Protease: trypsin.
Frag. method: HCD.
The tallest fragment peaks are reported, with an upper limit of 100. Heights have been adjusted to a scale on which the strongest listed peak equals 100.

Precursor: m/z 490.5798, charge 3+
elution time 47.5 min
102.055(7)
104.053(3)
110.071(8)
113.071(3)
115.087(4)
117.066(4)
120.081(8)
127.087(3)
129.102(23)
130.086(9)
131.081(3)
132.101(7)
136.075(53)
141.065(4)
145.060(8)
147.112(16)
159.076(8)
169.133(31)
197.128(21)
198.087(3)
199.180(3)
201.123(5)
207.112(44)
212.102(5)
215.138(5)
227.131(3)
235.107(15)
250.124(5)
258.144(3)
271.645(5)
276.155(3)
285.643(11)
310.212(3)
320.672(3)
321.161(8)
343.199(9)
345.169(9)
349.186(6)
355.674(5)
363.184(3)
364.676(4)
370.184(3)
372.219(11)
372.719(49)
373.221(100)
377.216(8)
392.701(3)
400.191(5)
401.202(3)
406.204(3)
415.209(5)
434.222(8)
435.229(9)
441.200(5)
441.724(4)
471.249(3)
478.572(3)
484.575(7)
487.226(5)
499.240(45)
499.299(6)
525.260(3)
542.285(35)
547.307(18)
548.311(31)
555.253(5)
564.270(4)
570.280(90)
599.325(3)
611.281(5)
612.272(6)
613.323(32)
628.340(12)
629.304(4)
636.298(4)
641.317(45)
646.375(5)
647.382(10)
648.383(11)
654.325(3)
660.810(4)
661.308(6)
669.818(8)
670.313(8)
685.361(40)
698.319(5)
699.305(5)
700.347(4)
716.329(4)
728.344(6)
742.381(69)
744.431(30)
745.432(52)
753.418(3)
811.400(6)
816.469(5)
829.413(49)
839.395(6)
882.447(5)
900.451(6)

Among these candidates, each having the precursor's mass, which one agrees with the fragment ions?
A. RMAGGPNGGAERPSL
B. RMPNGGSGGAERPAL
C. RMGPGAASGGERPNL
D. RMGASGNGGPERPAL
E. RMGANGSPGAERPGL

(C)

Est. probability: 99%
Assigned peaks: immonium E at 102.055; immonium M at 104.053; y1 at 132.101; internal GPG at 212.102; b5^2 at 250.124; b6^2 at 285.643; b7^2 at 321.161; y3 at 343.199; b3 at 345.169; b8-H2O^2 at 355.674; y7-NH3^2 at 363.184; b8^2 at 364.676; internal GGER at 400.191; y8-H2O^2 at 406.204; y8^2 at 415.209; y9-H2O^2 at 441.724; a5 at 471.249; precursor-H2O^3 at 484.575; b5 at 499.240; y4 at 499.299; a6 at 542.285; b12^2 at 564.270; b6 at 570.280; a7 at 613.323; y5 at 628.340; b7 at 641.317; b14-H2O^2 at 660.810; b14-NH3^2 at 661.308; b14^2 at 669.818; b14^2 M+1 at 670.313; y6 at 685.361; b8 at 728.344; y7 at 742.381; y8-H2O at 811.400; y8 at 829.413; y9-H2O at 882.447; y9 at 900.451